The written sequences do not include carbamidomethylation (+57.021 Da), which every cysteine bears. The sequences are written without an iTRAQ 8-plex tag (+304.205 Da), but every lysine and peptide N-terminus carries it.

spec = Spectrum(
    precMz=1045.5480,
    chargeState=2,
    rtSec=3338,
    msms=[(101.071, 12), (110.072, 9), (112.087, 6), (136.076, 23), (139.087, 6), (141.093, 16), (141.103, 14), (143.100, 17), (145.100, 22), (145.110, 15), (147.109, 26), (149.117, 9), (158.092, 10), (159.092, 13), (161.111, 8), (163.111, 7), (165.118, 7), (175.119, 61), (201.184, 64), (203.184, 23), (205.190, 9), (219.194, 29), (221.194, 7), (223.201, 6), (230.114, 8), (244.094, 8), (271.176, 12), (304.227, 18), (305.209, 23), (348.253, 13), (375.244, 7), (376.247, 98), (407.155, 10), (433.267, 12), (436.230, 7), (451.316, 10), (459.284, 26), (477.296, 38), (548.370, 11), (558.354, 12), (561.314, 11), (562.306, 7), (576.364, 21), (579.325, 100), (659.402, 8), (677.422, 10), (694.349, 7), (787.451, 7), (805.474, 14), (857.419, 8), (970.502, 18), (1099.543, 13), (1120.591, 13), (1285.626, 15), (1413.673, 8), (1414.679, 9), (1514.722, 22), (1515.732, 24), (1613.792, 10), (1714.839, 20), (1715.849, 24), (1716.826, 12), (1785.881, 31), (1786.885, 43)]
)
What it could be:
1) ATVTQWEIYDQYIR 99%
Molecular formula: C89[13C]7H144N23[15N]O28
Theoretical neutral mass: 2089.0787 Da
Matched intensity: 68%
Bond coverage: 11 of 13
Protein: Pre-mRNA-splicing factor SLU7 (PCOR1329_LOCUS66147, A0ABN9WFX2)
Residues: 81-94
Neutral mass: 2089.081 Da
Residues whose order the peaks leave open: Q11-I13
Peak annotations:
imm Q	101.071
imm R-NH3	112.087
imm Y	136.076
y1-NH3	158.092
imm W	159.092
y1	175.119
int. TQ	230.114
int. DQ	244.094
y2-NH3	271.176
a1	348.253
b1	376.247
int. YDQ	407.155
b2-H2O	459.284
b2	477.296
a3	548.370
b3-H2O	558.354
y4-H2O	561.314
y4-NH3	562.306
b3	576.364
y4	579.325
b4-H2O	659.402
b4	677.422
y5	694.349
b5-H2O	787.451
b5	805.474
y6	857.419
y7	970.502
y8	1099.543
b7	1120.591
y9	1285.626
y10	1413.673
y10 M+1	1414.679
y11	1514.722
y11 M+1	1515.732
y12	1613.792
y13	1714.839
y13 M+1	1715.849
b12-NH3	1785.881
b12-NH3 M+1	1786.885

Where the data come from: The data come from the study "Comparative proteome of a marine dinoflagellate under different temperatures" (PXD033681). The sample is from Prorocentrum donghaiense. Experimental condition: material: cells; medium: K medium in filtered seawater (30 psu); itraq mix: 19, 22, 25 and 28 °C, two biological replicates each. Protein digestion was performed with trypsin. Note that the data were acquired on Q Exactive with HCD fragmentation.